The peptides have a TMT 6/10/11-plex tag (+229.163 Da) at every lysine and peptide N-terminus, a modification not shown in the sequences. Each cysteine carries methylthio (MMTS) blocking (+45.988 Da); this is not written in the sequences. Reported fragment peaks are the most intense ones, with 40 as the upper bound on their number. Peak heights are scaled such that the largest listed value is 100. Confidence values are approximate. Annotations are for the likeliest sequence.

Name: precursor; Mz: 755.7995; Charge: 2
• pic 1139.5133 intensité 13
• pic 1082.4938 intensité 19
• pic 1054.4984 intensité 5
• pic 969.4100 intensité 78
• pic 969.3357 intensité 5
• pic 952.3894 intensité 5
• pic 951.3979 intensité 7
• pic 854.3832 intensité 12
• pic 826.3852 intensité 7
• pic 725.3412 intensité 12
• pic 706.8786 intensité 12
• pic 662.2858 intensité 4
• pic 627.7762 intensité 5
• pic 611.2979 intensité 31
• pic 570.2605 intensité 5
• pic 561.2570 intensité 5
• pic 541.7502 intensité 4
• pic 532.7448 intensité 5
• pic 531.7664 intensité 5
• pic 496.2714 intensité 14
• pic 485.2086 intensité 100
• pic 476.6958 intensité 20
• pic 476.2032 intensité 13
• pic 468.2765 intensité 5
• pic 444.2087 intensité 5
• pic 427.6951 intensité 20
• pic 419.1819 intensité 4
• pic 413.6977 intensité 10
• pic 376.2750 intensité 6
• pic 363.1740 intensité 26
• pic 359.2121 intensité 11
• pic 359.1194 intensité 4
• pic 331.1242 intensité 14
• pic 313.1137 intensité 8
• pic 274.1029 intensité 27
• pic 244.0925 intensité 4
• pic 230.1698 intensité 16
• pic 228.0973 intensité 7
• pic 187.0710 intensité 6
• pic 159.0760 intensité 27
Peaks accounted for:
159.0760: y2-H3PO4+
230.1698: tag ion
244.0925: int NE
274.1029: y3-H3PO4+
331.1242: y4-H3PO4+
359.1194: int DNE
359.2121: b1+
419.1819: b5-NH3++
427.6951: b5++
444.2087: y5-H3PO4+
468.2765: a2+
476.2032: b6-H2O++
476.6958: b6-NH3++
485.2086: b6++
496.2714: b2+
532.7448: b7-H2O++
541.7502: b7++
561.2570: b8-H2O++
570.2605: b8++
611.2979: b3+
627.7762: b9++
662.2858: b10-H3PO4++
725.3412: b4+
826.3852: a5+
854.3832: b5+
951.3979: b6-H2O+
952.3894: b6-NH3+
969.4100: b6+
1054.4984: a7+
1082.4938: b7+
1139.5133: b8+
Best candidate: EHDNEDLGDS(+79.97)A (confident)
Modified residues: phosphorylation on S10 | Elemental formula: C54[13C]4H89N15[15N]O29P | Source protein: Histidine-rich calcium-binding protein (Hrc, Q9WVE4) | Neutral mass: 1509.584 Da | Order not fixed by the main ion series: S10-A11

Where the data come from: Sample organism: Mus musculus. Experimental condition: strain: C57BL/6J; material: quadriceps muscle; extract: TiO2 phosphopeptide enrichment (acetyl-lysine flow-through); sex: male; mixed groups: young, aged, aged + Corylin, pooled reference. Peptides were generated by digestion with trypsin. The experiment used Orbitrap Fusion Lumos as its mass spectrometer.